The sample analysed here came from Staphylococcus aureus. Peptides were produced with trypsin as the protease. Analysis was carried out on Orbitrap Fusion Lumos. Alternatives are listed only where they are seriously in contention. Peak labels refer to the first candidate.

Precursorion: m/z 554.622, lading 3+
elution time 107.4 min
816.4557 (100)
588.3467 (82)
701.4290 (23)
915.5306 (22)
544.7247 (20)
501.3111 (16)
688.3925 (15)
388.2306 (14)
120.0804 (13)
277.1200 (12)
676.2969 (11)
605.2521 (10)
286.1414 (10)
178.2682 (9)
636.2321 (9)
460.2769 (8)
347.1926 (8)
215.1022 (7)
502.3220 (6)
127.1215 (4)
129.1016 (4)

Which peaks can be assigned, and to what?
imm. F 120.0804, b2 215.1022, int(FE) 277.1200, int(AVD) 286.1414, y3 388.2306, y4 501.3111, y5 588.3467, b5 605.2521, b6 676.2969, y6 701.4290, y7 816.4557, y8 915.5306

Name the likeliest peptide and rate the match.
VDFENAAVDLSLNVR
Match confidence: 0.99

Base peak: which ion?
Ion: y7. m/z: 816.4557. Corresponds to the last 7 residues (DLSLNVR), charge 1+.

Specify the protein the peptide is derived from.
6-phosphogluconate dehydrogenase, decarboxylating (G0Z46_12745, A0A6G4QI60), residues 143 to 157 (not unique: other genes encoding it, 1).

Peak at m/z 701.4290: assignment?
Peak m/z 701.4290 -> y6: the last 6 residues (LSLNVR), charge 1+.